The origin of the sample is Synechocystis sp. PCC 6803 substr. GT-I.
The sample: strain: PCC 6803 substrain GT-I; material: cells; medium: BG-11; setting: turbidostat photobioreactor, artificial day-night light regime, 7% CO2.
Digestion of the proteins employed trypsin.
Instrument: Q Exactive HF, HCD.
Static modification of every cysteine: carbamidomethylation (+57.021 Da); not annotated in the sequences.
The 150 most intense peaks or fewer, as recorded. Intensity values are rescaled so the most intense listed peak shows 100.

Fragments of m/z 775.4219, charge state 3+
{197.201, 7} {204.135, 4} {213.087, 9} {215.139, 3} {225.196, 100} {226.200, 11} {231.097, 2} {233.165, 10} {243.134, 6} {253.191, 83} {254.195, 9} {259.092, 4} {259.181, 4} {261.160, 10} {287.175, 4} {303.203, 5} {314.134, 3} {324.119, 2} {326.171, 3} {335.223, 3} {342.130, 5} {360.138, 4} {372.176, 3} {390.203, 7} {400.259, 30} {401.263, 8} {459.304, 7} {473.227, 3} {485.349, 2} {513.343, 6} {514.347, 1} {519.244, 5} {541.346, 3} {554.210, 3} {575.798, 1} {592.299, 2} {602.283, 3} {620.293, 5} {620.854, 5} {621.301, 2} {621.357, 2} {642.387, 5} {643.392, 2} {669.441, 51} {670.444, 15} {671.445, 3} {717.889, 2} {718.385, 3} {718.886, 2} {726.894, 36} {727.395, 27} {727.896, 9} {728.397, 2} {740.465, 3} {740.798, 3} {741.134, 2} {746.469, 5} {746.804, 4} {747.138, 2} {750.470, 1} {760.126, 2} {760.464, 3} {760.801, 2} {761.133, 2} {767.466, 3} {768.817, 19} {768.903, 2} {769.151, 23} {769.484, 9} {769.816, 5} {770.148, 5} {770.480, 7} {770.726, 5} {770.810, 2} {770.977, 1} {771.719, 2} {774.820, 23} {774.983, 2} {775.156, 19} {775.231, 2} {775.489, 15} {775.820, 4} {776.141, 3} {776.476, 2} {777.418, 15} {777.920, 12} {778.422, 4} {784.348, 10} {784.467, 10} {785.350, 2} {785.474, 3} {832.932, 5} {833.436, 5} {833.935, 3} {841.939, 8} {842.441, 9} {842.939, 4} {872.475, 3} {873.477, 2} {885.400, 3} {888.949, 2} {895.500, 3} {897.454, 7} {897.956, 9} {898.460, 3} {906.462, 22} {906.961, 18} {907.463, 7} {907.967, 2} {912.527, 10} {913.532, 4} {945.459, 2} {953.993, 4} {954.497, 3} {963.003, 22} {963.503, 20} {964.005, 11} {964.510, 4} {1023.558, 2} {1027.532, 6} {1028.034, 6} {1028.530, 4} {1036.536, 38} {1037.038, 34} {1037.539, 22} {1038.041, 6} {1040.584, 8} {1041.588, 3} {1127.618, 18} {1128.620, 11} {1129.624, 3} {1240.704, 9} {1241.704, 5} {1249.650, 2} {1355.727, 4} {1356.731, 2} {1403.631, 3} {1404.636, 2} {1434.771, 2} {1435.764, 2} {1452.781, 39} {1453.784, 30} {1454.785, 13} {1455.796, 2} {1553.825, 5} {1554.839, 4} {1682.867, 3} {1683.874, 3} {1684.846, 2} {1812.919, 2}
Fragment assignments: [(204.14, "y2+"), (213.09, "internal-PD"), (215.14, "internal-LE-CO"), (225.20, "a2+"), (226.20, "a2+ iso1"), (231.10, "internal-ET"), (233.17, "internal-LF-CO"), (243.13, "internal-LE"), (253.19, "b2+"), (254.20, "b2+ iso1"), (259.09, "internal-EE"), (261.16, "internal-LF"), (303.20, "y3+"), (314.13, "internal-TPD"), (326.17, "internal-PDL"), (335.22, "y6++"), (342.13, "internal-EET-H2O"), (360.14, "internal-EET"), (372.18, "internal-LEE"), (390.20, "internal-FLE"), (400.26, "b3+"), (401.26, "b3+ iso1"), (459.30, "y4+"), (473.23, "internal-LEET"), (485.35, "a4+"), (513.34, "b4+"), (514.35, "b4+ iso1"), (519.24, "internal-FLEE"), (620.85, "y11++"), (621.36, "y11++ iso1"), (642.39, "b5+"), (643.39, "b5+ iso1"), (669.44, "y6+"), (670.44, "y6+ iso1"), (671.45, "y6+ iso2"), (717.89, "y13-H2O++"), (718.39, "y13-NH3++"), (718.89, "y13-NH3++ iso1"), (726.89, "y13++"), (727.40, "y13++ iso1"), (727.90, "y13++ iso2"), (728.40, "y13++ iso3"), (768.90, "y14-NH3++"), (777.42, "y14++"), (777.92, "y14++ iso1"), (778.42, "y14++ iso2"), (784.47, "y7+"), (785.47, "y7+ iso1"), (832.93, "y15-H2O++"), (833.44, "y15-H2O++ iso1"), (833.94, "y15-H2O++ iso2"), (841.94, "y15++"), (842.44, "y15++ iso1"), (842.94, "y15++ iso2"), (872.48, "b7+"), (873.48, "b7+ iso1"), (895.50, "y8-NH3+"), (897.45, "y16-H2O++"), (897.96, "y16-H2O++ iso1"), (898.46, "y16-H2O++ iso2"), (906.46, "y16++"), (906.96, "y16++ iso1"), (907.46, "y16++ iso2"), (907.97, "y16++ iso3"), (912.53, "y8+"), (913.53, "y8+ iso1"), (953.99, "y17-H2O++"), (954.50, "y17-H2O++ iso1"), (963.00, "y17++"), (963.50, "y17++ iso1"), (964.01, "y17++ iso2"), (964.51, "y17++ iso3"), (1023.56, "y9-NH3+"), (1027.53, "y18-H2O++"), (1028.03, "y18-H2O++ iso1"), (1028.53, "y18-H2O++ iso2"), (1036.54, "y18++"), (1037.04, "y18++ iso1"), (1037.54, "y18++ iso2"), (1038.04, "y18++ iso3"), (1040.58, "y9+"), (1041.59, "y9+ iso1"), (1127.62, "y10+"), (1128.62, "y10+ iso1"), (1129.62, "y10+ iso2"), (1240.70, "y11+"), (1241.70, "y11+ iso1"), (1355.73, "y12+"), (1356.73, "y12+ iso1"), (1434.77, "y13-H2O+"), (1435.76, "y13-H2O+ iso1"), (1452.78, "y13+"), (1453.78, "y13+ iso1"), (1454.79, "y13+ iso2"), (1455.80, "y13+ iso3"), (1553.83, "y14+"), (1554.84, "y14+ iso1"), (1682.87, "y15+"), (1683.87, "y15+ iso1")]
Rank 1: (+26)-ILFLEETPDLSQQDPIRVGK (0.85); else none of these (0.15)
PTMs: an acetaldehyde adduct on the N-terminus
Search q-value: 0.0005
Protein match: Bacterial ferritin (bfrA, P24602)
Residues: 62-81
Residues whose order the peaks leave open: I1-L2, P15-I16, G19-K20